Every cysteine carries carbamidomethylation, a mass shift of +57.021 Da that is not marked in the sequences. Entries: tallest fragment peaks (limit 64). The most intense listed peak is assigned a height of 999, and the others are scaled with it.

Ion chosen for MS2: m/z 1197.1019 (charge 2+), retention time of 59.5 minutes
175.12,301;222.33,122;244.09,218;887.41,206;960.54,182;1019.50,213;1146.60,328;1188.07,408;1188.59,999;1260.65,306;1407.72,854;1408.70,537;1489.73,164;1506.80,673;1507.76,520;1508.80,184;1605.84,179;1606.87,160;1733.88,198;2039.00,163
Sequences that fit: {"ENISSEQVVFNGEASKEEIKR": "90%"}
Elemental formula: C101H165N29O38
Error: +0.9 ppm
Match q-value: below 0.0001
Observed mass: 2392.189 Da
Stretches of unproven order: E1-N2, I3-E6, G12-E13, A14-K20
Annotation:
175.12  y1 +R
960.54  y8
1146.60  y10 +GE
1260.65  y11 +N
1407.72  y12 +F
1506.80  y13 +V
1605.84  y14 +V
1733.88  y15 +Q
244.09  b2 +EN
887.41  b8
1188.59  parent-NH3++

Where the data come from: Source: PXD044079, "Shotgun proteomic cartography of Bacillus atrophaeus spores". Organism: Bacillus atrophaeus ATCC 9372. Sample details: strain: ATCC 9372; material: spores; extract: SDS-PAGE single band, trypsin digest. The proteins had been digested by trypsin. The mass spectrometer was Q Exactive HF.